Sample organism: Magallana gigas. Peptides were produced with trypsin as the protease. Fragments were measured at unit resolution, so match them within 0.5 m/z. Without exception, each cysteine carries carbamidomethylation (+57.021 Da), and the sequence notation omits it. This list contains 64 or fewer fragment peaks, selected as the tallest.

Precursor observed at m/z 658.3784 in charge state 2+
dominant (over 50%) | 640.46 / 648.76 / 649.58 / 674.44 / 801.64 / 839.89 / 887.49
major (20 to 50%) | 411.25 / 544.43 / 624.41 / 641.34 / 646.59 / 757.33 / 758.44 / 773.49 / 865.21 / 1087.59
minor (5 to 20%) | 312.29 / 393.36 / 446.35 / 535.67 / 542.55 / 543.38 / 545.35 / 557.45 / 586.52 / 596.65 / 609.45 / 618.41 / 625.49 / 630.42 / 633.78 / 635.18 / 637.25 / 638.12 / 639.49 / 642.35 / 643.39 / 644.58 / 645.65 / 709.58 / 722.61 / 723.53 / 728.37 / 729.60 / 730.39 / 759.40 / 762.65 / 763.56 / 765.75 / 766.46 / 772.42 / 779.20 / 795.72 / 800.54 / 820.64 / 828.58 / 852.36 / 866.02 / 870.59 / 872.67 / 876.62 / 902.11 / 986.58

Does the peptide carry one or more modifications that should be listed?
No, none to report.

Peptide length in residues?
The peptide has 12 residues.

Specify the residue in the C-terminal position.
It is lysine (K).

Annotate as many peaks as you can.
446.35	y4
674.44	y6
773.49	y7
887.49	y8
986.58	y9
1087.59	y10
544.43	y10^2
543.38	b5
757.33	b7
411.25	b4-18
624.41	b6-18
852.36	b8-18
649.58	p-18^2
625.49	b6-18 M+1

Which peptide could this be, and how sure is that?
EVTVNVDLSVLK [99%]

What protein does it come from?
Small ribosomal subunit protein mS35 mitochondrial conserved domain-containing protein (A0A8W8JKB5), residues 187 to 198.

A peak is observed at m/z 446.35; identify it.
The ion observed at m/z 446.35 is y4. It represents the last 4 residues (SVLK), charge 1+.